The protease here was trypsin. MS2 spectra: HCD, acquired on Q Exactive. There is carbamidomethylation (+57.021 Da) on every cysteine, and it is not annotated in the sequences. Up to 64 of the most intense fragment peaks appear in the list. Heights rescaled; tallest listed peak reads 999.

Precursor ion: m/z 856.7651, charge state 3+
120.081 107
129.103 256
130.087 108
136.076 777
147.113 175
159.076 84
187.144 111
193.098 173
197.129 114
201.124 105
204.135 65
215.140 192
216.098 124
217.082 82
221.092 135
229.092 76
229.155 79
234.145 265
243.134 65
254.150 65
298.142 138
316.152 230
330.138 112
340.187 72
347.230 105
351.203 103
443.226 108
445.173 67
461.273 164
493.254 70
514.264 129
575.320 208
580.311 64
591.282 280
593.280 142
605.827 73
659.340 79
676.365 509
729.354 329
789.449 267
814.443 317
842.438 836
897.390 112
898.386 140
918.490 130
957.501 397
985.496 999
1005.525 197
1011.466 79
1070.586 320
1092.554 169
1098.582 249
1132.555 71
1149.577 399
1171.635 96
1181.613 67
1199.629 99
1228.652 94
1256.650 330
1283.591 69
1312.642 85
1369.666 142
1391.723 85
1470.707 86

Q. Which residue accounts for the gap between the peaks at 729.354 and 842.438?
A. Difference 113.084, in line with leucine or isoleucine (L/I) (residue mass 113.084).

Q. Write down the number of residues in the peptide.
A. Residues: 24.

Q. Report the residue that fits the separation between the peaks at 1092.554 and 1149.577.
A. The residue mass of glycine (G) is 57.021, which matches the gap of 57.023.

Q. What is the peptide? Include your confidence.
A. VREEGTGLE(+14.02)LTGYGSSEITNNLSK, 90%

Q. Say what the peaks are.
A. 985.496 [b9] | 842.438 [b8] | 136.076 [Imm-Y] | 676.365 [y6] | 1149.577 [y11] | 957.501 [a9] | 1256.650 [b12] | 729.354 [b7] | 1070.586 [a10] | 814.443 [a8] | 789.449 [y7] | 234.145 [y2] | 129.103 [y1-H2O] | 1098.582 [b10] | 575.320 [y5] | 1005.525 [y9] | 215.140 [internal LT] | 147.113 [y1] | 193.098 [internal GY-CO] | 1092.554 [y10] | 461.273 [y4] | 1369.666 [y13] | 221.092 [internal GY] | 918.490 [y8] | 514.264 [b4] | 216.098 [internal TN] | 197.129 [internal LT-H2O] | 187.144 [internal LT-CO] | 130.087 [y1-NH3] | 443.226 [internal ITNN] | 120.081 [b2-NH3^2] | 347.230 [y3] | 201.124 [internal LS] | 1199.629 [b11] | 1171.635 [a11] | 1228.652 [a12] | 1470.707 [y14] | 1312.642 [y12] | 159.076 [internal GT] | 217.082 [internal SE] | 659.340 [y6-NH3] | 229.092 [internal NN] | 1132.555 [y11-NH3] | 493.254 [b9^2] | 1181.613 [b11-H2O] | 243.134 [internal EI]

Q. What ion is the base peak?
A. Peak at m/z 985.496, assigned b9: the first 9 residues (VREEGTGLE), charge 1+.